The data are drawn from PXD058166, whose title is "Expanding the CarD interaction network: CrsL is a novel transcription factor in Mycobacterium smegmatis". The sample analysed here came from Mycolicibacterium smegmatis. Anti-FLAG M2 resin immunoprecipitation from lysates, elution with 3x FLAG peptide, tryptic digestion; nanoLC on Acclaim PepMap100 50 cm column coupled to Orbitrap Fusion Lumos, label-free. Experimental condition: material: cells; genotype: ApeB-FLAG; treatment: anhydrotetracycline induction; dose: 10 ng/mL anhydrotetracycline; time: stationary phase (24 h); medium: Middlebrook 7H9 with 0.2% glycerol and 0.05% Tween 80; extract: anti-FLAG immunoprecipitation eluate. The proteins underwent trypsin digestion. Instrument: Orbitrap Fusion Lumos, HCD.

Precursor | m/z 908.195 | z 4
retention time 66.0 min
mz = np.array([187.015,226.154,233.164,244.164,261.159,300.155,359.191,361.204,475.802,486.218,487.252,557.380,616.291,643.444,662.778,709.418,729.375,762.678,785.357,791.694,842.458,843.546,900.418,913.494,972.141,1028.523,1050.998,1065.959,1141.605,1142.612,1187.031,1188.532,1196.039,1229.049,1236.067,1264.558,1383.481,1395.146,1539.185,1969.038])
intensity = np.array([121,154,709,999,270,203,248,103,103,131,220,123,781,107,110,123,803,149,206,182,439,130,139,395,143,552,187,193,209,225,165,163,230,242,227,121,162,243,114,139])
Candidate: LFTSESVTEGHPDKIC[Carbamidomethyl]DAISDSVLDALLEQDPK
Estimated probability: 90%
Modified residues: carbamidomethylation on C16
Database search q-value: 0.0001
Protein: S-adenosylmethionine synthase (metK, A0QWT3)
Position in protein: 6-38
Organism: Mycolicibacterium smegmatis
Residues the ladder does not order: L1-F2, T3-I19, S20-V23, P32-K33
Fragment annotation: 244.164 y2, 359.191 y3, 487.252 y4, 616.291 y5, 729.375 y6, 842.458 y7, 913.494 y8, 1028.523 y9, 1141.605 y10, 261.159 b2, 1050.998 b19(2+), 226.154 y2-H2O, 1187.031 b22-NH3(2+), 1236.067 b23-H2O(2+), 233.164 a2, 300.155 int DAI, 486.218 int LEQD, 1142.612 y10 isotope